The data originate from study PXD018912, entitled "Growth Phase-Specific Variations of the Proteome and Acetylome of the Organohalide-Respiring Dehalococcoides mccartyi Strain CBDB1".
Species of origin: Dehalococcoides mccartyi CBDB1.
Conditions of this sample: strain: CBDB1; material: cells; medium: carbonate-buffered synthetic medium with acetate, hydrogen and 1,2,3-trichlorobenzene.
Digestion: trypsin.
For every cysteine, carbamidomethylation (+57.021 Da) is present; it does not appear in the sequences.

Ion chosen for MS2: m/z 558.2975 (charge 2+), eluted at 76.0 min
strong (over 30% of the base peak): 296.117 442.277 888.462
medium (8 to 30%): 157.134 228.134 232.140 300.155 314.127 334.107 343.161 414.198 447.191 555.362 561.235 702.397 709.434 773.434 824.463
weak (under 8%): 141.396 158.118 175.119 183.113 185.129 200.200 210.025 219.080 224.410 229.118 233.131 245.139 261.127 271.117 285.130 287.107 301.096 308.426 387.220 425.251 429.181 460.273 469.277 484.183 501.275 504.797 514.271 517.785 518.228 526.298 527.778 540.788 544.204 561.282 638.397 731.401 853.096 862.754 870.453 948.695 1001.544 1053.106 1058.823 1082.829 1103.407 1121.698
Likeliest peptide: [Carbamyl]-AIDAM[Oxidation]IPIGR
Match confidence: 85%
Mods: carbamylation on the N-terminus and oxidation on M5; Chemical formula: C47H82N14O15S; Monoisotopic mass: 1114.5805 Da; Mass error: -0.0 ppm; Intensity explained: 76%; Protein match: ATP synthase subunit alpha (atpA, Q3ZZT9); Residues: 152-161; Protein's organism: Dehalococcoides mccartyi; Precursor neutral mass: 1114.580 Da
Fragment matches:
175.119 → y1
219.080 → internal AM[Oxidation]
228.134 → b2
229.118 → internal ID
232.140 → y2
233.131 → internal M[Oxidation]I-CO
261.127 → internal M[Oxidation]I
300.155 → internal IDA
334.107 → internal DAM[Oxidation]
343.161 → b3
387.220 → y7^2
414.198 → b4
425.251 → y4-NH3
442.277 → y4
447.191 → internal IDAM[Oxidation]
469.277 → y9-CH4SO^2
501.275 → y9^2
526.298 → precursor-CH4SO^2
555.362 → y5
561.235 → b5
638.397 → y6-CH4SO
702.397 → y6
709.434 → y7-CH4SO
773.434 → y7
824.463 → y8-CH4SO
870.453 → y8-H2O
888.462 → y8
1001.544 → y9